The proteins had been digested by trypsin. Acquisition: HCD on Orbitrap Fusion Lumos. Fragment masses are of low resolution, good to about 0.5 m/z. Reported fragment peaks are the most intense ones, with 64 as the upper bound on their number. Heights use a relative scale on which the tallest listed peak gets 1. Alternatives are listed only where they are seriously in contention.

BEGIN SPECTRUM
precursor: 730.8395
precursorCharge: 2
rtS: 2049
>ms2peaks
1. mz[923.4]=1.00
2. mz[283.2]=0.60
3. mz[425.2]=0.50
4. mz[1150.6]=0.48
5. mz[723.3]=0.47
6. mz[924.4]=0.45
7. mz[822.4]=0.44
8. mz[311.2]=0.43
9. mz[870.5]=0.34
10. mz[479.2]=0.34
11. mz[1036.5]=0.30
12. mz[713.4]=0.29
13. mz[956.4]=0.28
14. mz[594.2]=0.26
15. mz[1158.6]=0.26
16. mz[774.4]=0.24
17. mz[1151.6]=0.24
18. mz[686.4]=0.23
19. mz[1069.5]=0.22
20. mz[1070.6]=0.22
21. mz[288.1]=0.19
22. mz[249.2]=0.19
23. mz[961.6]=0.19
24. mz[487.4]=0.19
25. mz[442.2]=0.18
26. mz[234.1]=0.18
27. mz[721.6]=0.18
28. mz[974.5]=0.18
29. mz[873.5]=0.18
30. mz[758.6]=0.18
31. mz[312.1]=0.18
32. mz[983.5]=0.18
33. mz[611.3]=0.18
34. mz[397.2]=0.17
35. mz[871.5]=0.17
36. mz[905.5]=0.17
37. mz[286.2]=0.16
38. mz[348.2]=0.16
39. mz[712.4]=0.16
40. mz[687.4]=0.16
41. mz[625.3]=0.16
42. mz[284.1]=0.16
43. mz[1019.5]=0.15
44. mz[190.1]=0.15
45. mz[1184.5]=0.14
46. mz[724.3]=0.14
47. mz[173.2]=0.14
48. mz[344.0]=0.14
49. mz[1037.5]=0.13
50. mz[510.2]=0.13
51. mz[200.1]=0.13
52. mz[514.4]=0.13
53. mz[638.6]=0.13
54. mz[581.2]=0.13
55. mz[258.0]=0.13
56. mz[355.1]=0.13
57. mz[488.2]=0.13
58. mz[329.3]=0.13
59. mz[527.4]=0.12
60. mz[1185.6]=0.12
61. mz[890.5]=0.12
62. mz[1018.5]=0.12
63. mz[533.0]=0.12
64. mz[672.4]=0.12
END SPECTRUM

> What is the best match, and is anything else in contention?
YFNITVEDMNSK
Assignment confidence: 0.99
Close rivals: -

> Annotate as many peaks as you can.
y2 234.1
a2 283.2
b2 311.2
y3 348.2
a3 397.2
b3 425.2
y4 479.2
y5 594.2
a5 611.3
y6 723.3
y6 13C 724.3
y7 822.4
y8 923.4
y8 13C 924.4
y9-H2O 1018.5
y9-NH3 1019.5
y9 1036.5
y9 13C 1037.5
y10 1150.6
y10 13C 1151.6

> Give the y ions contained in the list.
y2, y3, y4, y5, y6, y7, y8, y9 and y10.